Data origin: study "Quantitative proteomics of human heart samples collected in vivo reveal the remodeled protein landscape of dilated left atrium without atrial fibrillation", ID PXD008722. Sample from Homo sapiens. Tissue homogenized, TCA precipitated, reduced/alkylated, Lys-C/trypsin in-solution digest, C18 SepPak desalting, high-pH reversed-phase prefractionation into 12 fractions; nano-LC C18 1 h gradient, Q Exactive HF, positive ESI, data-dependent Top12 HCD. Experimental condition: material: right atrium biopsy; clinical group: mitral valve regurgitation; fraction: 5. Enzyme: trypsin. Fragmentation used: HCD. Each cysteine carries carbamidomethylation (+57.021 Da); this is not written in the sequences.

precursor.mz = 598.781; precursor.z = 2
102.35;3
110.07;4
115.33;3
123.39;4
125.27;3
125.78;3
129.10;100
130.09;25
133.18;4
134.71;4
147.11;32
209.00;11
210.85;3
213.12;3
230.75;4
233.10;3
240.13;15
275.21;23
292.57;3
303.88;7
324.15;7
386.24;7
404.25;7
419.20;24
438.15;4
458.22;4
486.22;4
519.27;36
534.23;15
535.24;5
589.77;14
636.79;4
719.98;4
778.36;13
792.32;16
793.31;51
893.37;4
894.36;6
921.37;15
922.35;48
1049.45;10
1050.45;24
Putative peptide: RFN[Deamidated]DGSDEKK
Match confidence: high, 99%
Elemental formula: C49H77N15O20
Calculated mass: 1195.5469 Da
Intensity explained: 67%
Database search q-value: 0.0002
From protein: ATP synthase F(1) complex subunit alpha, mitochondrial (ATP5F1A, P25705)
Protein positions: 231-240
Species: Homo sapiens
Neutral mass: 1195.547 Da
Residues whose order the peaks leave open: R1-N3, G5-D7
Assigned peaks:
102.35;3 (none)
110.07;4 (none)
115.33;3 (none)
123.39;4 (none)
125.27;3 (none)
125.78;3 (none)
129.10;100 (y1-H2O)
130.09;25 (y1-NH3)
133.18;4 (none)
134.71;4 (none)
147.11;32 (y1)
209.00;11 (none)
210.85;3 (none)
213.12;3 (none)
230.75;4 (none)
233.10;3 (none)
240.13;15 (none)
275.21;23 (y2)
292.57;3 (none)
303.88;7 (none)
324.15;7 (none)
386.24;7 (y3-H2O)
404.25;7 (y3)
419.20;24 (b3)
438.15;4 (none)
458.22;4 (none)
486.22;4 (none)
519.27;36 (none)
534.23;15 (b4)
535.24;5 (none)
589.77;14 (prec-H2O^2)
636.79;4 (none)
719.98;4 (none)
778.36;13 (y7)
792.32;16 (none)
793.31;51 (b7)
893.37;4 (none)
894.36;6 (a8)
921.37;15 (none)
922.35;48 (b8)
1049.45;10 (none)
1050.45;24 (b9)